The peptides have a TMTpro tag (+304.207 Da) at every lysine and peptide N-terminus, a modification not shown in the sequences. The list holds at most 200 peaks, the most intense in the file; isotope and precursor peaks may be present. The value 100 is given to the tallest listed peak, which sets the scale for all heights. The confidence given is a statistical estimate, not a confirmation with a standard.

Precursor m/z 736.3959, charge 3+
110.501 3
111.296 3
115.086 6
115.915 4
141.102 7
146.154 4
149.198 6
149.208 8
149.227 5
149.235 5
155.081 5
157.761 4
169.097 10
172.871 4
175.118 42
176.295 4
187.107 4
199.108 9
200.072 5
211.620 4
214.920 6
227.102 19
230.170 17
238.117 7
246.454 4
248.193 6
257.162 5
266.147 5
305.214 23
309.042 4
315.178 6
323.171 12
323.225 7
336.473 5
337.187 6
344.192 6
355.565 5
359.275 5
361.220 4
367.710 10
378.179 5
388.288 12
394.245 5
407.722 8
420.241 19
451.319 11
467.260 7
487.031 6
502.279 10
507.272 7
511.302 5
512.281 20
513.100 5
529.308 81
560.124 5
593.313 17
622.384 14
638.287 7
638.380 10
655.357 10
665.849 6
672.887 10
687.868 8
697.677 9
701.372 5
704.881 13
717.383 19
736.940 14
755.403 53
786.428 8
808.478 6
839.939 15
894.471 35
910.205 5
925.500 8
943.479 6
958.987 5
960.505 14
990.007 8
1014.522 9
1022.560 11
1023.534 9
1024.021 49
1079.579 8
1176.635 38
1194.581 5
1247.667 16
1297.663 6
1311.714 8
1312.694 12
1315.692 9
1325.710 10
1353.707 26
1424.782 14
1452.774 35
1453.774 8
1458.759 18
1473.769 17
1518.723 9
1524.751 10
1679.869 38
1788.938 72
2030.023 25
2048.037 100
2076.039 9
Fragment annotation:
* 175.118 = y1+
* 361.220 = y3+
* 529.308 = y5+
* 755.403 = y7+
* 925.500 = y9+
* 1022.560 = y10+
* 1079.579 = y11+
* 1176.635 = y12+
* 1247.667 = y13+
* 1473.769 = y15+
* 894.471 = y18++
* 420.241 = b1+
* 507.272 = b2+
* 367.710 = b4++
* 960.505 = b6+
* 593.313 = b9++
* 1353.707 = b11+
* 1452.774 = b12+
* 839.939 = b14++
* 257.162 = y2-NH3+
* 344.192 = y3-NH3+
* 511.302 = y5-H2O+
* 512.281 = y5-NH3+
* 717.383 = b4-NH3+
* 407.722 = b5-NH3++
* 943.479 = b6-NH3+
* 1014.522 = b7-NH3+
* 958.987 = b17-NH3++
* 1325.710 = a11+
* 1424.782 = a12+
* 315.178 = internal SAR
* 323.171 = internal APGP
* 305.214 = tag ion
* 1453.774 = b12+ 13C
Call: N(deam)SARPEAPGPAVPEPASVR [confident]
Molecular formula: C89[13C]7H156N26[15N]2O31 | Theoretical neutral mass: 2206.1667 Da | Error: -0.4 ppm | Intensity explained: 44% | Bonds covered: 13 of 18 | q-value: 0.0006 | Taxon: Mus musculus | Measured neutral mass: 2206.166 Da | Order taken from the database: A3-R4, P5-E6, P13-E14, P15-A16, S17-V18

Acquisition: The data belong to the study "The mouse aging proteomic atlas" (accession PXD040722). The sample was sourced from Mus musculus. Recorded for this sample: strain: C57BL/6J; genotype: wild type; mixed in run: ages 6, 15, 24 and 30 months. Proteins were subjected to digestion with trypsin. Tandem mass spectra were obtained on Orbitrap Fusion Lumos.